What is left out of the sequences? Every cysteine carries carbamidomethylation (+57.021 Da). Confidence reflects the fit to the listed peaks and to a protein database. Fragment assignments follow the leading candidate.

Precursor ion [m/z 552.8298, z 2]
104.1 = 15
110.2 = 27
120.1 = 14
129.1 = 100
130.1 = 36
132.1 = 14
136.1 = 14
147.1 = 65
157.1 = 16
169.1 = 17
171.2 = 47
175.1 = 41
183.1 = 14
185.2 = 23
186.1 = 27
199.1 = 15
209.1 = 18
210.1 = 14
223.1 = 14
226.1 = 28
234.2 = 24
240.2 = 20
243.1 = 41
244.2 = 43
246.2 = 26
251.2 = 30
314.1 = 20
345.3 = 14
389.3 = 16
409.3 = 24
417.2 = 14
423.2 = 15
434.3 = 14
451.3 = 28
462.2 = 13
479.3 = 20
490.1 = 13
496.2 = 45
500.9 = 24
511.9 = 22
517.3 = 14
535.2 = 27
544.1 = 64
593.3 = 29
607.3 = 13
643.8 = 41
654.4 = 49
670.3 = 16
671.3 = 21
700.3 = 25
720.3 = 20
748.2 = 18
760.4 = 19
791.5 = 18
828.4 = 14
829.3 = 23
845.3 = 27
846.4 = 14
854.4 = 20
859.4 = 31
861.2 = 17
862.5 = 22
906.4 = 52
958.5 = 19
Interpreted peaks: {"y1": 147.1, "y2": 246.2, "y3": 345.3, "y6": 654.4, "y7": 791.5, "y8": 862.5, "y9^2": 496.2, "b2": 243.1, "b3": 314.1, "b4": 451.3, "b7": 760.4, "b8": 859.4, "b9": 958.5, "y1-H2O": 129.1, "b2-NH3": 226.1, "b4-NH3": 434.3, "a4": 423.2, "precursor-H2O^2": 544.1, "immonium H": 110.2}
Call: NQAHPIVVVK, 99%
Modifications: none
Elemental formula: C50H85N15O13
Calculated mass: 1103.6451 Da
Mass error: -0.1 ppm
Share of listed intensity explained: 39%
Bonds covered: 7 of 9
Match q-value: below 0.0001
Neutral mass: 1103.645 Da
Order not fixed by the main ion series: P5-V7

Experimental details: The material is from Salmonella phage SPN3US. Sample conditions: material: cells; medium: M9CA medium with glucose. Digest: trypsin. The instrument used was Orbitrap Fusion Lumos. Expect fragment mass errors of up to 0.5 m/z.